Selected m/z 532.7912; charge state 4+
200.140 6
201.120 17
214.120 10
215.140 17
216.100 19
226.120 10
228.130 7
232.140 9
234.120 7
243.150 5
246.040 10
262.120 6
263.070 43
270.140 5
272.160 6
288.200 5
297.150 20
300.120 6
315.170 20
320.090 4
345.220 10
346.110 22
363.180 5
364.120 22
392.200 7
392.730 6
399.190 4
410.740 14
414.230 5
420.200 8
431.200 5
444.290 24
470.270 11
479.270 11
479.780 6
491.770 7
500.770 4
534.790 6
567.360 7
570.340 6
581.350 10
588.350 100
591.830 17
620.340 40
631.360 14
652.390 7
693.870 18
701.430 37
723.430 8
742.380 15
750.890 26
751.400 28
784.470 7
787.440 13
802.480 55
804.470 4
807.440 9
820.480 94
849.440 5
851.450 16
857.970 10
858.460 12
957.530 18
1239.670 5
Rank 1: VTNVTLNFGPQHPAAHGVLR - 0.99
Mods: none; Calculated monoisotopic mass: 2127.1338 Da; Mass error: +0.9 ppm; Share of listed intensity explained: 46%; Bond coverage: 15 of 19; Observed mass: 2127.136 Da; Specificity: one end was not made by the enzyme
Matched peaks: 820.480 = y8, 620.340 = y12++, 750.890 = y14++, 444.290 = y4, 297.150 = b3-H2O, 315.170 = b3, 693.870 = y13++, 957.530 = y9, 201.120 = b2, 215.140 = TL internal, 591.830 = y11++, 742.380 = y14-NH3++, 410.740 = y8++, 479.270 = y9++, 226.120 = PQ internal, 214.120 = NV internal, 581.350 = y5, 857.970 = y16++, 807.440 = y15++, 420.200 = GPQH internal, 723.430 = y7, 652.390 = y6, 534.790 = y10-NH3++, 262.120 = NF internal, 1239.670 = y12, 288.200 = y2, 414.230 = b4, 849.440 = y16-NH3++

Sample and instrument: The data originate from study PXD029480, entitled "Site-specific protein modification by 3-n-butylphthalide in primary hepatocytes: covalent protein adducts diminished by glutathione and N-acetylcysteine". Derived from Rattus norvegicus. Protease: trypsin. Instrument used: Q Exactive HF-X.